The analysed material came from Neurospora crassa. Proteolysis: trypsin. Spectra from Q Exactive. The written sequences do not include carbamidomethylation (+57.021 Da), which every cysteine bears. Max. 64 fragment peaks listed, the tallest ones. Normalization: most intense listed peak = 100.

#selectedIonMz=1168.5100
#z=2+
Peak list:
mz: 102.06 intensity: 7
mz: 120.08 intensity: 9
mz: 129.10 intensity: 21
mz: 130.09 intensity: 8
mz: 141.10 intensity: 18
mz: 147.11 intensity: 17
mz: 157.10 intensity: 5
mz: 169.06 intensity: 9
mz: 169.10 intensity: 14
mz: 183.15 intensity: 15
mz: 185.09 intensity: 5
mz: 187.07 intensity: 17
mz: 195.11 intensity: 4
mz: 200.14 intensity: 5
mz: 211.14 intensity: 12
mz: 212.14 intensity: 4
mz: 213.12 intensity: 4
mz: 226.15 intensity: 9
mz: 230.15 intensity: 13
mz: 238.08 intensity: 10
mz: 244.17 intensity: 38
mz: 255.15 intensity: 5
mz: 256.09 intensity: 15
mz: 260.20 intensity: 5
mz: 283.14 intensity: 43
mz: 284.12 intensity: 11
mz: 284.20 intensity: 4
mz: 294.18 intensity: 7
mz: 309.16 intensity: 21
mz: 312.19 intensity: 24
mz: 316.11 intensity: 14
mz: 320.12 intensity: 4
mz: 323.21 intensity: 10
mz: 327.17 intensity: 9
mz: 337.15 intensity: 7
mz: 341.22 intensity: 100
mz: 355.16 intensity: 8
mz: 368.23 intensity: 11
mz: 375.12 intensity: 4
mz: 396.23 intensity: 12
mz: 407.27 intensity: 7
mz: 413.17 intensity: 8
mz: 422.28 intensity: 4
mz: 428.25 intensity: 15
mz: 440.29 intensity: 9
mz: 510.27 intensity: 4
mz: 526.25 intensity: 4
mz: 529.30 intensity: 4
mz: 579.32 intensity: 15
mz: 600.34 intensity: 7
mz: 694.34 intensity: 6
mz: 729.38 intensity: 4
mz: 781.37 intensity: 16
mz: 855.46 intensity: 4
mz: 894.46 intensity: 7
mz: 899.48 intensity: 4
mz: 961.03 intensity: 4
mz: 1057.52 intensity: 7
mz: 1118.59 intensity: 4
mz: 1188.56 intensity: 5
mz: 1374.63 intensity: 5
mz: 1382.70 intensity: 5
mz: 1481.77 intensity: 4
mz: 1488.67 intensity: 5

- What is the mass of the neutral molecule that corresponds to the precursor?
  2335.005 Da, which is the difference m/z − 1.00728 multiplied by 2.

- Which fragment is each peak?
  147.11 [y1 +K] | 260.20 [y2 +I] | 407.27 [y3 +F] | 579.32 [y5 +GD] | 694.34 [y6 +D] | 781.37 [y7 +S] | 894.46 [y8 +I] | 1057.52 [y9 +Y] | 1188.56 [y10 +M] | 1374.63 [y12 +GE] | 1488.67 [y13 +N] | 187.07 [b2 +EG] | 129.10 [y1-18] | 130.09 [y1-17] | 169.06 [b2-18] | 256.09 [b3-98] | 355.16 [b4-98] | 102.06 [a1] | 283.14 [internal PAN] | 320.12 [internal GDF] | 375.12 [internal SDGD] | 396.23 [internal PANI] | 510.27 [internal PANIN] | 120.08 [immonium F]

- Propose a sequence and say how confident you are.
  #1 EGS[+79.9663]VPANINGEMYISDGDFIK, probability 0.99

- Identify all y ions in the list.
  y1, y2, y3, y5, y6, y7, y8, y9, y10, y12 and y13.

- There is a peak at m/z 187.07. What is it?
  The ion at m/z 187.07 is b2, corresponding to the first 2 residues (EG), charge 1+.

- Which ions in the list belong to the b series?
  b2.

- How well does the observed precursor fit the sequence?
  We calculate m/z 1168.5112, so the error is -1.1 ppm.